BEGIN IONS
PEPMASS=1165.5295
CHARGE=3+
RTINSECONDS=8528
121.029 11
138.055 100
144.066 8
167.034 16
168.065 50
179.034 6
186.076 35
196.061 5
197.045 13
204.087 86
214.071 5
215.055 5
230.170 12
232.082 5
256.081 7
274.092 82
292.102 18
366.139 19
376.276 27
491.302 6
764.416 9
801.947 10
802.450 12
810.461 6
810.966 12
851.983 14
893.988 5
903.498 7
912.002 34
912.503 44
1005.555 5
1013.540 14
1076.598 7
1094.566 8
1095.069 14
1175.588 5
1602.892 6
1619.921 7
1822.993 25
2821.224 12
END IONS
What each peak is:
376.276  y1
491.302  y2
764.416  y4
1005.555  y6
1076.598  y7
138.055  HexNAc fragment
144.066  HexNAc fragment
168.065  HexNAc-2H2O
186.076  HexNAc-H2O
204.087  HexNAc
274.092  NeuAc-H2O
292.102  NeuAc
366.139  HexHexNAc
810.461  Y0++
912.002  Y1++
1013.540  Y2++
1094.566  Y3++
1175.588  Y4++
1619.921  Y0
1822.993  Y1
230.170  whole tag
810.966  Y0++ iso1
912.503  Y1++ iso1
1095.069  Y3++ iso1
Proposed peptides:
1) [+229.1629]-N[+1872.6505]VTAQIC[+57.0215]IDK[+229.1629] via the M+2 peak 90%
Calculated monoisotopic mass: 3491.5623 Da
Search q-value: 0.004
Source protein: Collagen alpha-1(VI) chain (COL6A1, P12109)
Position in protein: 804-813
Organism: Homo sapiens

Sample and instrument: Sample organism: Homo sapiens. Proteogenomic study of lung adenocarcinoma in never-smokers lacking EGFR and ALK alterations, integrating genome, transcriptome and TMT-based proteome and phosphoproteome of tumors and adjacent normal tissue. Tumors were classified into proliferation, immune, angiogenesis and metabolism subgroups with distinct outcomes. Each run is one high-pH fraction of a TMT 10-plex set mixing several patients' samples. Sample details: material: lung tissue; clinical group: never-smoker lung adenocarcinoma without EGFR or ALK alteration; extract: tryptic peptides, high-pH reversed-phase fraction, global proteome; fraction: 15. Digestion enzyme: trypsin. The measurements used Q Exactive as the mass spectrometer and HCD for fragmentation.